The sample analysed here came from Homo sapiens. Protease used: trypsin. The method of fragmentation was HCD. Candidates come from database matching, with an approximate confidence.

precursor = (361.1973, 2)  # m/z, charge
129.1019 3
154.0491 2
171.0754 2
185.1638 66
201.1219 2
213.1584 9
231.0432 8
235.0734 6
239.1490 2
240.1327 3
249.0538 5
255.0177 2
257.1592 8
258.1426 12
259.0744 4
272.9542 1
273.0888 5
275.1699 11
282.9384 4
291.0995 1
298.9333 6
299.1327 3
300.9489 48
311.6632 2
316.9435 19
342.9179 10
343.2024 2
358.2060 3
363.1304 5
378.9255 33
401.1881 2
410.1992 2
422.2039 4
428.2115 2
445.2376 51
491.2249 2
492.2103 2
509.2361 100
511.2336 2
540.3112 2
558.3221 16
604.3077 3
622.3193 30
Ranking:
- VISM[Oxidation]QK - 98%
Elemental formula: C30H56N8O10S; Mass error: -5.5 ppm; Matched intensity: 66%; Protein: Creatine kinase B-type (CKB, P12277); Location: 237-242; Taxon: Homo sapiens; Precursor neutral mass: 720.380 Da; Residues the ladder does not order: Q5-K6
Peaks accounted for:
- y1-H2O+, 129.10
- a2+, 185.16
- int. IS, 201.12
- b2+, 213.16
- int. SM[Oxidation], 235.07
- y2-H2O+, 257.16
- y2-NH3+, 258.14
- y2+, 275.17
- y5++, 311.66
- y3-CH4SO+, 358.21
- int. SM[Oxidation]Q, 363.13
- y3+, 422.20
- y4-CH4SO+, 445.24
- y4-H2O+, 491.22
- y4-NH3+, 492.21
- y4+, 509.24
- y5-CH4SO+, 558.32
- y5-H2O+, 604.31
- y5+, 622.32